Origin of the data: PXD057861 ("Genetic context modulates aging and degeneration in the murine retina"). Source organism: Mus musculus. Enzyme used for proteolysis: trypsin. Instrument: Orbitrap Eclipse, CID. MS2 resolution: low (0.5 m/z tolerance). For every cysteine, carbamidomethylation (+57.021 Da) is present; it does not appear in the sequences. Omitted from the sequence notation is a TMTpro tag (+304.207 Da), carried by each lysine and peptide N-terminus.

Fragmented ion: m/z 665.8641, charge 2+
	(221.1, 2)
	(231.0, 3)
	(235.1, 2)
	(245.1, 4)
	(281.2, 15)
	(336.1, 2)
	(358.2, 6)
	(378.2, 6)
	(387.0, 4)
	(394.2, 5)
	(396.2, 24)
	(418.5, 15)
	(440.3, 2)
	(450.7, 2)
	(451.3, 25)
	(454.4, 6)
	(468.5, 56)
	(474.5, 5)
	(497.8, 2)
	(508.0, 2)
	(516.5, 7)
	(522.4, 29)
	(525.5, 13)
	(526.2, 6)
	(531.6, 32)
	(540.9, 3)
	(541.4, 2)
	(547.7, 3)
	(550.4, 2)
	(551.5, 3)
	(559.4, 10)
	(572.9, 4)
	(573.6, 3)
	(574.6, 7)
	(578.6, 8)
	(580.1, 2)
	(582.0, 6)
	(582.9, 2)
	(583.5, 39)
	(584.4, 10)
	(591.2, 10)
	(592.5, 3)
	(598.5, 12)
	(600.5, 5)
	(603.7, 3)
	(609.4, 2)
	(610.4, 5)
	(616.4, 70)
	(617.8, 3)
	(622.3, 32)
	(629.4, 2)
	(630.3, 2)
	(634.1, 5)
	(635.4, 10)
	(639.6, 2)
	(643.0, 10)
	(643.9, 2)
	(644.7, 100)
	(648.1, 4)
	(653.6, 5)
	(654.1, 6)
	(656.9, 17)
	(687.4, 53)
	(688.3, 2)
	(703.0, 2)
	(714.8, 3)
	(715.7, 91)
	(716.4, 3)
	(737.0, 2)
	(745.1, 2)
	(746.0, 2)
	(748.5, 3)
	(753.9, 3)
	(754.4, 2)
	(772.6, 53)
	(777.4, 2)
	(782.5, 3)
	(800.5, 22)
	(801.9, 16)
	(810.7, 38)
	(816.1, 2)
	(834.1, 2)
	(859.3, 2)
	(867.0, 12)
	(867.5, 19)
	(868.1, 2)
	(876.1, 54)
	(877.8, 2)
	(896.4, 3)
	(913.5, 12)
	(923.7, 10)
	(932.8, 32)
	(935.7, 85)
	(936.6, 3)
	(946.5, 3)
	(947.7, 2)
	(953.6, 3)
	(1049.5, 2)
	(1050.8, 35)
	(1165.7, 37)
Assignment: LLLAGYDDF
P(correct): 99%
Other candidates: -
Modified residues: only the fixed ones
Precursor mass error: -0.3 ppm
Share of listed intensity explained: 52%
Cleavages seen: 8 of 8
Measured neutral mass: 1329.714 Da
Peptide ends: one end was not made by the enzyme
Peak annotations: 281.2 (y(2)); 378.2 (y(3)-H2O); 396.2 (y(3)); 418.5 (b(1)); 531.6 (b(2)); 541.4 (y(4)-H2O); 559.4 (y(4)); 616.4 (y(5)); 644.7 (b(3)); 656.9 (prec-H2O^2); 687.4 (y(6)); 688.3 (y(6) iso1); 715.7 (b(4)); 772.6 (b(5)); 782.5 (y(7)-H2O); 800.5 (y(7)); 913.5 (y(8)); 935.7 (b(6)); 936.6 (b(6) iso1); 1050.8 (b(7)); 1165.7 (b(8))